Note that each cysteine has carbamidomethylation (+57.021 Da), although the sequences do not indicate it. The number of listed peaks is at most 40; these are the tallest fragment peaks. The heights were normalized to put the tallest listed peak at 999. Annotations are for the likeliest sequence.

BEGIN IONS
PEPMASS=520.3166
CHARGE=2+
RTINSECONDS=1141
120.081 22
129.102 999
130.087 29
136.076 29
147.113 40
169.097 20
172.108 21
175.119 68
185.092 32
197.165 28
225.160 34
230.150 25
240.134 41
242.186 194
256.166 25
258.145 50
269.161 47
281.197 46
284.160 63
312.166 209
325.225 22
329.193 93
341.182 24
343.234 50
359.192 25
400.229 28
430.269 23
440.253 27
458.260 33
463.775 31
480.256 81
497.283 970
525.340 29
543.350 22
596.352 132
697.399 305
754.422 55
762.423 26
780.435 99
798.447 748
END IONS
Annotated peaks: 175.12 = y1, 329.19 = y3, 400.23 = y4, 497.28 = y5, 596.35 = y6, 697.40 = y7, 798.45 = y8, 463.78 = y9++, 242.19 = b2, 343.23 = b3, 543.35 = b5, 312.17 = y3-NH3, 480.26 = y5-NH3, 780.44 = y8-H2O, 225.16 = b2-NH3, 325.23 = b3-H2O, 525.34 = b5-H2O, 169.10 = int PA, 230.15 = int KT, 430.27 = int KTTV
ID: LKTTVPAPGR
Probability correct: 99%
Competing matches: n/a
Formula: C46H82N14O13; Error: +0.1 ppm; Intensity explained: 66%; Precursor neutral mass: 1038.619 Da

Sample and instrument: Conditions of this sample: run type: standard. Frag. method: HCD. The peptides are synthetic standards.